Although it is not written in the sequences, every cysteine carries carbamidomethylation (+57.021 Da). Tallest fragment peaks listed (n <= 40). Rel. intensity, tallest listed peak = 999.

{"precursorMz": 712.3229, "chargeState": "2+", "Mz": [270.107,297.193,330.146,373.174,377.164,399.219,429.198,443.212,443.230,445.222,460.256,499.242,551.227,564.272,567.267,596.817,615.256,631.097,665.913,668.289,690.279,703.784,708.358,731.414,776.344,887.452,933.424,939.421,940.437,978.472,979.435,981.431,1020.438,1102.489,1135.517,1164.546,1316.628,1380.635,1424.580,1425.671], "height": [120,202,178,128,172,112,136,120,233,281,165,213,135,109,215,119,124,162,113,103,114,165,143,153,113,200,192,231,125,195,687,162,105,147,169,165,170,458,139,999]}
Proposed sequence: KCGVPMTLCSPSS
Posterior probability: 0.90
Molecular formula: C57H98N16O20S3
Calculated mass: 1422.6305 Da
Source protein: Tripartite motif-containing protein 5 (TRIM5, Q9C035)
Position in protein: 481-493
Protein's organism: Homo sapiens
Precursor neutral mass: 1422.631 Da
Peak labels:
  377.164 y4
  979.435 y9
  1135.517 y11
  445.222 b4
  887.452 b8

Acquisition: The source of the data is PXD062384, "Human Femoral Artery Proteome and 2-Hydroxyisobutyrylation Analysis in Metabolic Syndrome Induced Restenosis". The specimen is from Homo sapiens. Tissue ground in liquid nitrogen, lysed in Triton X-100 buffer with protease inhibitors, acetone precipitated, trypsin digested, reduced and alkylated, desalted on Strata X SPE; Khib peptide enrichment for the modification analysis; timsTOF Pro LC-MS/MS. The digest was prepared with trypsin. Measured on timsTOF Pro. Fragment peaks have been charge-reduced to 1+ wherever their charge could be determined.